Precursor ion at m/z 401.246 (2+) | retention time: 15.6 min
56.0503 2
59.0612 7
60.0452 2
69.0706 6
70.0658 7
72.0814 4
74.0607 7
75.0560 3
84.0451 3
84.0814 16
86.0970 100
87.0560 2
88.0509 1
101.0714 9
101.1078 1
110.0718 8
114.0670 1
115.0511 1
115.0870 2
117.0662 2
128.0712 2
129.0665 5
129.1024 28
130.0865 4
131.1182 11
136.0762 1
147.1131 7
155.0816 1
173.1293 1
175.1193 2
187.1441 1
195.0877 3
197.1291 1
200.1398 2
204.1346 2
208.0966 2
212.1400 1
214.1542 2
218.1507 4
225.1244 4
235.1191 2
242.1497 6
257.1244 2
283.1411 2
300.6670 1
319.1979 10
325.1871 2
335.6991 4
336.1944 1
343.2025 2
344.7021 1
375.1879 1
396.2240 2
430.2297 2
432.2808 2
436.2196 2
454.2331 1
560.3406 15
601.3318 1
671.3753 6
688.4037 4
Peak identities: 147.11 y1, 218.15 y2, 319.20 y3, 432.28 y4, 560.34 y6, 688.40 y7, 344.70 y7++, 242.15 b2, 129.10 y1-H2O, 130.09 y1-NH3, 200.14 y2-H2O, 671.38 y7-NH3, 335.70 y7-H2O++, 336.19 y7-NH3++, 225.12 b2-NH3, 214.15 a2, 129.07 int GA, 257.12 int QGA, 74.06 Imm-T, 84.05 Imm-Q-NH3, 84.08 Imm-K-NH3, 86.10 Imm-L/I, 101.07 Imm-Q, 101.11 Imm-K
Best candidate: IQGAITAK - very strong, 99%
Calculated mass: 800.4756 Da
Share of listed intensity explained: 72%
Bonds covered: 6 of 7
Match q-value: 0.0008
Taxon: Anaerostipes caccae
Precursor neutral mass: 800.477 Da

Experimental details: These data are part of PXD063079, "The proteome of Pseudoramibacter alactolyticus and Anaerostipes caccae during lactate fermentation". Species in the dataset: Anaerostipes caccae and Pseudoramibacter alactolyticus. Recorded for this sample: material: cells; time: mid-exponential phase. The enzyme used for digestion was trypsin. Which instrument and fragmentation? Q Exactive and HCD.